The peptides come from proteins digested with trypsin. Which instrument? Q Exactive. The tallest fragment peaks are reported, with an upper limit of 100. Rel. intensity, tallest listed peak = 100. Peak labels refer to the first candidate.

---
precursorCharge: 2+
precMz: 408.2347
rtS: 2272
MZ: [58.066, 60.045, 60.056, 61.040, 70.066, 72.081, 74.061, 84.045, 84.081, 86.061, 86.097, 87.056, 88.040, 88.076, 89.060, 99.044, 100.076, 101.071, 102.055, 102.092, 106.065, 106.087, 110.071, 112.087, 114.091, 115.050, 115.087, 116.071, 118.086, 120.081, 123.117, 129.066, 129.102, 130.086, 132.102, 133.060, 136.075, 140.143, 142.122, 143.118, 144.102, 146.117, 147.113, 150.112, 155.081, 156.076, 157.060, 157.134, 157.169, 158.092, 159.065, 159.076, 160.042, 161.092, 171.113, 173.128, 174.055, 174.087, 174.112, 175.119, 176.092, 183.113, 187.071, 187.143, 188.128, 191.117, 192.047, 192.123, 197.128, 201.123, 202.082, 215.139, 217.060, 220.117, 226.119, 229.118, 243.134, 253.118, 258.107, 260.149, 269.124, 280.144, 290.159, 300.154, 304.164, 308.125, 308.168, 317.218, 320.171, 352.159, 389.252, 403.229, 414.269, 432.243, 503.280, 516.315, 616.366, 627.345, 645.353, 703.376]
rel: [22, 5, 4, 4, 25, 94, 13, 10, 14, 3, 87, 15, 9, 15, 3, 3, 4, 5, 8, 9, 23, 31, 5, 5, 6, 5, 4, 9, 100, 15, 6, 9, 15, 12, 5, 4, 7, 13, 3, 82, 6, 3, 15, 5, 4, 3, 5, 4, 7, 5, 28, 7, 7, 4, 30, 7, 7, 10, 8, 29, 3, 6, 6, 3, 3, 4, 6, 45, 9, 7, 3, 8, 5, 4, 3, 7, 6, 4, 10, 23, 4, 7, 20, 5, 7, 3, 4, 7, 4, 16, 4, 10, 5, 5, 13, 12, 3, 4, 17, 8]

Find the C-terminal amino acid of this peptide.
Arginine, R.

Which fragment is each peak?
mz,ion
175.119,y1+
304.164,y2+
403.229,y3+
516.315,y4+
645.353,y5+
171.113,b2+
300.154,b3+
158.092,y1-NH3+
627.345,y5-H2O+
143.118,a2+
72.081,imm V
84.045,imm E-H2O
86.097,imm L/I
102.055,imm E
112.087,imm R-NH3

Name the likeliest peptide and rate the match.
AVEIVER (prob. 90%)

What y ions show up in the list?
y1, y2, y3, y4 and y5.

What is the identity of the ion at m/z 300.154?
The signal at m/z 300.154 is annotated b3+: the first 3 residues (AVE), charge 1+.

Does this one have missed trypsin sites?
Missed sites: 0.